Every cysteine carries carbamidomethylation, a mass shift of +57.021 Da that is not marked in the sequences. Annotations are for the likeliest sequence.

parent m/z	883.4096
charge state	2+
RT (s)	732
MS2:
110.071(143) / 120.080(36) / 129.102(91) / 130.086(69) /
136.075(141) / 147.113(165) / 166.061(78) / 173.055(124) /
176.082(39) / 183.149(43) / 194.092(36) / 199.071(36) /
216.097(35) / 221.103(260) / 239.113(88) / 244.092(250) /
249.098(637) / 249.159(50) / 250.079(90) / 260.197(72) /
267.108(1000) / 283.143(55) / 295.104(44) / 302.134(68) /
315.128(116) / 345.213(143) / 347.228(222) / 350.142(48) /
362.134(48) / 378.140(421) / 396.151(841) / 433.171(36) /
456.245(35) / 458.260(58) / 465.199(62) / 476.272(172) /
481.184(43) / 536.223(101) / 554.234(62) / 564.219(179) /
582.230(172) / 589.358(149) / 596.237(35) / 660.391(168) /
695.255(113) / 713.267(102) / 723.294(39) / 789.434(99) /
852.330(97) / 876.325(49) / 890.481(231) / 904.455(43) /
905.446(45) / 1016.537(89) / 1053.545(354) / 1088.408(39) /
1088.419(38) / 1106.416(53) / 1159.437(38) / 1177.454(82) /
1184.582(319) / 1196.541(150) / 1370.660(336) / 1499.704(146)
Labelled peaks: 110.071 is immonium H, 129.102 is y1-H2O, 130.086 is y1-NH3, 136.075 is immonium Y, 147.113 is y1, 239.113 is a2, 249.098 is b2-H2O, 260.197 is y2, 267.108 is b2, 302.134 is TEA internal, 347.228 is y3, 378.140 is b3-H2O, 396.151 is b3, 458.260 is y4-H2O, 465.199 is YTEA internal, 476.272 is y4, 554.234 is a4, 564.219 is b4-H2O, 582.230 is b4, 589.358 is y5, 660.391 is y6, 695.255 is b5-H2O, 713.267 is b5, 789.434 is y7, 890.481 is y8, 1053.545 is y9, 1088.419 is b8-H2O, 1106.416 is b8, 1177.454 is b9, 1184.582 is y10, 1370.660 is y11, 1499.704 is y12
Top hit: EHEWMYTEALESLK
How sure: very high
Modifications: none | Formula: C79H116N18O26S | Calculated monoisotopic mass: 1764.8029 Da | Share of listed intensity explained: 74% | Backbone bonds with an ion: 12 of 13 | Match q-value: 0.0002 | Measured neutral mass: 1764.805 Da | Stretches of unproven order: E1-H2

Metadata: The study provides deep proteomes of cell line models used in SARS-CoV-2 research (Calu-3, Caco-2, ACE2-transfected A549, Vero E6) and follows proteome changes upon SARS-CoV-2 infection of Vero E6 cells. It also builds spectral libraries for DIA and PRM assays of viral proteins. Conditions of this sample: material: cells. Digestion was done with trypsin. The measurements were made on Orbitrap Fusion Lumos.